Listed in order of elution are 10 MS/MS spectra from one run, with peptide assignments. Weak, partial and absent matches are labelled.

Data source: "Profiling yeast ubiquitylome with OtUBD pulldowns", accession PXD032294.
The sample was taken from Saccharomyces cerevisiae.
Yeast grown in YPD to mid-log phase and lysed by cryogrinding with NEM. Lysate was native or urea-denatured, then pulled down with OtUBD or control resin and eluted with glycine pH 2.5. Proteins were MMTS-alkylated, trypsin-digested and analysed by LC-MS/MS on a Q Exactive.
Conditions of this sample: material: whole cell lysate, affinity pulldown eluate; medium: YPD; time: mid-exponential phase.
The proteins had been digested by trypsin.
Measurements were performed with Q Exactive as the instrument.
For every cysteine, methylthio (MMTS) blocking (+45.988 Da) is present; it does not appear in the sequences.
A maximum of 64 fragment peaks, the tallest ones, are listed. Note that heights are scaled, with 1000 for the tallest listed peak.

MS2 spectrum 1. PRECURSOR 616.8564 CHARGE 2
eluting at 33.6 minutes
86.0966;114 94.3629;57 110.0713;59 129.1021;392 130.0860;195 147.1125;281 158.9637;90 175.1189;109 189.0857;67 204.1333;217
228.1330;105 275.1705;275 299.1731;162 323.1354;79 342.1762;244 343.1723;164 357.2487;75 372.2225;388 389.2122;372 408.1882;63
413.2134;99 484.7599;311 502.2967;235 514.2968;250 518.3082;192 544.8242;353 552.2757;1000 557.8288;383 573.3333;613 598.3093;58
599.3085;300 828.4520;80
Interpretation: not identified
Observed mass: 1231.698 Da

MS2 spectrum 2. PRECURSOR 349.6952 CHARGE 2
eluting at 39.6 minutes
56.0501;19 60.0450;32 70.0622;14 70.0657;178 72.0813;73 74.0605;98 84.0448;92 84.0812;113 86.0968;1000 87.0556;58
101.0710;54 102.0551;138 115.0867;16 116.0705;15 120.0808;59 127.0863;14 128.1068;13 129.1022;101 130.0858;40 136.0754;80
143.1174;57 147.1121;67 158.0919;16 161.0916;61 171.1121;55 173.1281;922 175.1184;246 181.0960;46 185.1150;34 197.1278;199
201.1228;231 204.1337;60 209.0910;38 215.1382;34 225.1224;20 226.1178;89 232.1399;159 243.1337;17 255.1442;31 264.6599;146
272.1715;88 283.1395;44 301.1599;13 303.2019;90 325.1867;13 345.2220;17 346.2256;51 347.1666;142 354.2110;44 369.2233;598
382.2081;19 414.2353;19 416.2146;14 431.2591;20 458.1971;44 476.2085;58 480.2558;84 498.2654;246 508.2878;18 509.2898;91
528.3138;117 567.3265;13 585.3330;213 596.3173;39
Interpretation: no confident match
Observed mass: 697.376 Da

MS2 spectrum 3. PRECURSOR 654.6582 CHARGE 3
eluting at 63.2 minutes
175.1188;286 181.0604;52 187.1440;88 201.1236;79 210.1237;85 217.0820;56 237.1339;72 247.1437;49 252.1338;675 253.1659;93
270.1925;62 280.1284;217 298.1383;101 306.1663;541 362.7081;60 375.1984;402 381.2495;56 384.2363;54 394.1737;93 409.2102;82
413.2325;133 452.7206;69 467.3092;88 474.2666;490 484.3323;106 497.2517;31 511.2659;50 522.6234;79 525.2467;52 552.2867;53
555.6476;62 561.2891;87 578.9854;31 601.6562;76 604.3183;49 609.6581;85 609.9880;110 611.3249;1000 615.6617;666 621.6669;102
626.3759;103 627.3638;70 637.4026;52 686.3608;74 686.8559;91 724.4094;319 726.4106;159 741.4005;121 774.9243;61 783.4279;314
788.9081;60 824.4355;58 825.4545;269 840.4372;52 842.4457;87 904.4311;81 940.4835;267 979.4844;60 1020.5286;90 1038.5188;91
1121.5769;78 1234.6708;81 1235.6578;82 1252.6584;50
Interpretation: unidentified
Observed mass: 1960.953 Da

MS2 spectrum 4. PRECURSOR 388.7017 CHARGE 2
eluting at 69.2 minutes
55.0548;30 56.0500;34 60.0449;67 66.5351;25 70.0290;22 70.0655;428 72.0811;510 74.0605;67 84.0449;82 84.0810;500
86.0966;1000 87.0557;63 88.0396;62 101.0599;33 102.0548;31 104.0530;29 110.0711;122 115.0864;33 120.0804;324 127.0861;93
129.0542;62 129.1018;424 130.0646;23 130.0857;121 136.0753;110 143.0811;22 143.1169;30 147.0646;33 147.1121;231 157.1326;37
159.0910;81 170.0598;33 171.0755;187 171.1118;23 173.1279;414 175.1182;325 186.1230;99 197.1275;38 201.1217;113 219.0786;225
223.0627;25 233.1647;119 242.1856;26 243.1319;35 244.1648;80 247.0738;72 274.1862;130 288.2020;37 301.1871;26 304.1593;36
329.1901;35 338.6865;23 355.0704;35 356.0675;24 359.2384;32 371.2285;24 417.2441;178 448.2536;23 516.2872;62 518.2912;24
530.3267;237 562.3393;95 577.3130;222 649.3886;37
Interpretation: none found
Observed mass: 775.389 Da

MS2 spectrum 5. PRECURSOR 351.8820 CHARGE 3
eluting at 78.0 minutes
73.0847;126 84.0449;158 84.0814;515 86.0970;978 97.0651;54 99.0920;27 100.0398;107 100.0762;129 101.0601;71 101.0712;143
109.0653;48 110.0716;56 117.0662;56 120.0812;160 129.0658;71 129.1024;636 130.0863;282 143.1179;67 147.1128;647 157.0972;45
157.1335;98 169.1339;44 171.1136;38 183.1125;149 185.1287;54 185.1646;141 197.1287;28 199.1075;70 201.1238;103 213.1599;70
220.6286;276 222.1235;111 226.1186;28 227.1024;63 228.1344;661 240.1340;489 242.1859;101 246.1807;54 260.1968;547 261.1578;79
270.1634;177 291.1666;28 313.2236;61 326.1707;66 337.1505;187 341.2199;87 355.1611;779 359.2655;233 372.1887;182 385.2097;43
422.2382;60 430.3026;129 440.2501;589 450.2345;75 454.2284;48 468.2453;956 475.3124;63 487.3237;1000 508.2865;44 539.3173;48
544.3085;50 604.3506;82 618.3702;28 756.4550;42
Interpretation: no peptide assigned
Observed mass: 1052.624 Da

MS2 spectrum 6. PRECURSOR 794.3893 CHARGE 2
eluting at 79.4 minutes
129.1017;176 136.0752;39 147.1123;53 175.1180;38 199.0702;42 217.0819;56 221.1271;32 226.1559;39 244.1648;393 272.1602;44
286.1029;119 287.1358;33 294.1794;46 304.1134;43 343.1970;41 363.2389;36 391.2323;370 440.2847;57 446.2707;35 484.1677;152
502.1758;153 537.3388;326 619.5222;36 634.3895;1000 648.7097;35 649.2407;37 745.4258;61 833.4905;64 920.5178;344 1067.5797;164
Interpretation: no peptide assigned
Observed mass: 1586.764 Da

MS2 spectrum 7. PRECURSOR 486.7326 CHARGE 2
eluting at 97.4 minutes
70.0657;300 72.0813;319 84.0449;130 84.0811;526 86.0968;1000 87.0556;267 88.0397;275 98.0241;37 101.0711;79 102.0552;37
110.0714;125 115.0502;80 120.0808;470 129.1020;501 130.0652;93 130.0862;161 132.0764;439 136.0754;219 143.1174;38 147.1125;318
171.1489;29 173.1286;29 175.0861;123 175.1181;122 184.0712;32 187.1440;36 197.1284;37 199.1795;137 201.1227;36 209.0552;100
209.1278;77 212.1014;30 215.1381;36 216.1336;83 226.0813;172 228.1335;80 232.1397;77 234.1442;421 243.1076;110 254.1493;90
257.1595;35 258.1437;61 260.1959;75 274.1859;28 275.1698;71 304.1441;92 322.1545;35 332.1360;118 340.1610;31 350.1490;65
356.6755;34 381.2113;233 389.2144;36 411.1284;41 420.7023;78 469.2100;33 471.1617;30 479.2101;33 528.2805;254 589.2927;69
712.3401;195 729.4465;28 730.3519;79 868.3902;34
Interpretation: unidentified
Observed mass: 971.451 Da

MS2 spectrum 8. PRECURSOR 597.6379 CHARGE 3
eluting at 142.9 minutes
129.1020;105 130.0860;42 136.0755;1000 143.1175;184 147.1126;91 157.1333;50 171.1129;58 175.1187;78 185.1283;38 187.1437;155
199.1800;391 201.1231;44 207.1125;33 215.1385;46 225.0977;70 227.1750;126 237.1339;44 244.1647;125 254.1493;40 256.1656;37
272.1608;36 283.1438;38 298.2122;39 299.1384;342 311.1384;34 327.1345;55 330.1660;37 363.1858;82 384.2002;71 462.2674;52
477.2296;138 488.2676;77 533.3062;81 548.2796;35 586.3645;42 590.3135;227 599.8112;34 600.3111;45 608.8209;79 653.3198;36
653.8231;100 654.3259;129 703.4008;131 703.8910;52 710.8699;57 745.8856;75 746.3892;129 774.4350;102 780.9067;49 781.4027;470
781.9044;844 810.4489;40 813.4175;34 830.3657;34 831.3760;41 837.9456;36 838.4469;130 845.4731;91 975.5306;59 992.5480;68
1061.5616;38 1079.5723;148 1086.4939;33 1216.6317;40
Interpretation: unidentified
Observed mass: 1789.892 Da

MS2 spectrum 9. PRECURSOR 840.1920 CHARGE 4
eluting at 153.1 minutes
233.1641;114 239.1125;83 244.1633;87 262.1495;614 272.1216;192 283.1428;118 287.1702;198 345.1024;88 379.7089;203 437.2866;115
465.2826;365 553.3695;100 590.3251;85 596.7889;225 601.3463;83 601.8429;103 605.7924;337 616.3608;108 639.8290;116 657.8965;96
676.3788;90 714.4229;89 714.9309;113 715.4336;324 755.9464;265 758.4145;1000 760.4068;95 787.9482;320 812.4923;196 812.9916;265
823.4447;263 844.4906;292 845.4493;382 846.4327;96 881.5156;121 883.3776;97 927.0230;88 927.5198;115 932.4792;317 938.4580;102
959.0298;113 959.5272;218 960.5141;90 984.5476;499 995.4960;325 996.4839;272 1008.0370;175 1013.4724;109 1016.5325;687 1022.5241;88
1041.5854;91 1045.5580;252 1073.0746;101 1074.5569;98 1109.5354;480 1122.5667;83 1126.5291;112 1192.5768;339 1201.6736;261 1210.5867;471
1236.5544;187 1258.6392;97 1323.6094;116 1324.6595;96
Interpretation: unknown
Observed mass: 3356.739 Da

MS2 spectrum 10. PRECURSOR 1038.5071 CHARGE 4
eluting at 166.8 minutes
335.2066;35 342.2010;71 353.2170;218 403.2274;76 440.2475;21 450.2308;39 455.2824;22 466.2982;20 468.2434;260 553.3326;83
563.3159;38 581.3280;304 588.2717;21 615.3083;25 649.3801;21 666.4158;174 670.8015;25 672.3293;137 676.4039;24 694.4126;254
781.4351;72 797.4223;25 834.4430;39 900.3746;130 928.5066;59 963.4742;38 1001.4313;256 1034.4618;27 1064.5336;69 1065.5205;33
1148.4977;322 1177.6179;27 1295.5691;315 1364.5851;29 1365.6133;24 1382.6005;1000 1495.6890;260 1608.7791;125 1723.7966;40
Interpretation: unassigned
Observed mass: 4149.999 Da